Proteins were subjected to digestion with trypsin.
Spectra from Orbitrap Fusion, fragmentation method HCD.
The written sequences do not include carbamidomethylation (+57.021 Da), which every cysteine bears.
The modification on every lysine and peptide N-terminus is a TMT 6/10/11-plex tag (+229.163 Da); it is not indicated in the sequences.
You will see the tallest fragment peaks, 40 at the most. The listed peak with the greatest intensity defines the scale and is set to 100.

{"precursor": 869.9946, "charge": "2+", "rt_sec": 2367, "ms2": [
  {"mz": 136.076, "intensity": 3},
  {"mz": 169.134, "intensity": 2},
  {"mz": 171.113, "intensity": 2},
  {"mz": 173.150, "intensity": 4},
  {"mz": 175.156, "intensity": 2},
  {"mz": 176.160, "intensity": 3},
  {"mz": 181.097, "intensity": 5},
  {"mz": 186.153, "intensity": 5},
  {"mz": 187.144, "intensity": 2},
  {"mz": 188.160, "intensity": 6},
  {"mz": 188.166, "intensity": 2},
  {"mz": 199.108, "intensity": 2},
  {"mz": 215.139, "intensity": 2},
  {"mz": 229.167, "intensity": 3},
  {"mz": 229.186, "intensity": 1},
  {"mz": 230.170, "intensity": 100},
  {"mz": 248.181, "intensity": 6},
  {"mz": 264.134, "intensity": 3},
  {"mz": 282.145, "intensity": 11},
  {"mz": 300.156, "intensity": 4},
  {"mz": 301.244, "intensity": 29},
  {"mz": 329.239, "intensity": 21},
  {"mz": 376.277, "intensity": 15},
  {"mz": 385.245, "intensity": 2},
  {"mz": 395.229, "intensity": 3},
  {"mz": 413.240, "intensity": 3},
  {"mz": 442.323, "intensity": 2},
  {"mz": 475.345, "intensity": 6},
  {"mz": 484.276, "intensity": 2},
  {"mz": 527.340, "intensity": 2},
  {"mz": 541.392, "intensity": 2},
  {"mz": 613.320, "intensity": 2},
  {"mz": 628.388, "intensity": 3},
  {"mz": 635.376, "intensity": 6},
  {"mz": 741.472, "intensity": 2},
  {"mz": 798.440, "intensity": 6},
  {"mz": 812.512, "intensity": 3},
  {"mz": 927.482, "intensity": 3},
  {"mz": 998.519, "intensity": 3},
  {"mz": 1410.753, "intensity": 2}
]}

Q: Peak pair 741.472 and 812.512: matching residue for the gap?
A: The two peaks differ by 71.040; this matches alanine (A), residue mass 71.037.

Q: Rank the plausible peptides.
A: VPTTLAEYCVK - very high

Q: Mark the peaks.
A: Y immonium = 136.076 | intact tag = 230.170 | int(PTT-18) = 282.145 | int(PTT) = 300.156 | a1 = 301.244 | b1 = 329.239 | y1 = 376.277 | int(PTTL) = 413.240 | y2 = 475.345 | int(PTTLA) = 484.276 | b3 = 527.340 | int(PTTLAE) = 613.320 | b4 = 628.388 | y3 = 635.376 | b5 = 741.472 | y4 = 798.440 | b6 = 812.512 | y5 = 927.482 | y6 = 998.519 | y10 = 1410.753

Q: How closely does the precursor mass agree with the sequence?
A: The error is +0.3 ppm, given a calculated m/z of 869.9943.

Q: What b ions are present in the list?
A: b1, b3, b4, b5 and b6.

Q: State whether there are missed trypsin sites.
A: None present.